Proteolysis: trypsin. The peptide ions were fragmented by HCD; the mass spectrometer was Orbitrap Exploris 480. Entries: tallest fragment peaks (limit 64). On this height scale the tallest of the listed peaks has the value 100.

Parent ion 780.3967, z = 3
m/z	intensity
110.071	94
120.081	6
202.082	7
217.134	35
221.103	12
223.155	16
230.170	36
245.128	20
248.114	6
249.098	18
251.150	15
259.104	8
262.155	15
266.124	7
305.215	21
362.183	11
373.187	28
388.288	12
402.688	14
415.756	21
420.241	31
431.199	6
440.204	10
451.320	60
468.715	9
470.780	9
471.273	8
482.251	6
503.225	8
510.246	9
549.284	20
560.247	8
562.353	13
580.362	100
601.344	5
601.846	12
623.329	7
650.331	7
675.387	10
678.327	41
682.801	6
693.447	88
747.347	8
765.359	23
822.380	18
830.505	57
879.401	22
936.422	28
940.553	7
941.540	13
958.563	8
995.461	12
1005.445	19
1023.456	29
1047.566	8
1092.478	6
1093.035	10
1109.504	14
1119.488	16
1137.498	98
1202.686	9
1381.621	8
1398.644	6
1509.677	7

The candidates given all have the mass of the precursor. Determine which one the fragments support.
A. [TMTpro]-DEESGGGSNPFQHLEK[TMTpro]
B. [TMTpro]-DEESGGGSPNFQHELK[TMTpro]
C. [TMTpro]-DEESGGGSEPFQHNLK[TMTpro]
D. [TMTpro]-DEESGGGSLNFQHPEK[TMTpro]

A

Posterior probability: 0.99
Interpreted peaks: 451.320: y1; 580.362: y2; 693.447: y3; 830.505: y4; 415.756: y4(2+); 958.563: y5; 1202.686: y7; 601.846: y7(2+); 420.241: b1; 549.284: b2; 678.327: b3; 765.359: b4; 822.380: b5; 879.401: b6; 936.422: b7; 1023.456: b8; 1137.498: b9; 1381.621: b11; 1509.677: b12; 562.353: y2-18; 940.553: y5-18; 941.540: y5-17; 470.780: y5-18(2+); 471.273: y5-17(2+); 747.347: b4-18; 1005.445: b8-18; 1119.488: b9-18; 650.331: a3; 995.461: a8; 1109.504: a9; 202.082: SN internal; 217.134: PF-28 internal; 223.155: HL-28 internal; 245.128: PF internal; 251.150: HL internal; 259.104: GSN internal; 266.124: QH internal; 373.187: PFQ internal; 510.246: PFQH internal; 623.329: PFQHL internal; 110.071: imm H; 120.081: imm F; 305.215: tag ion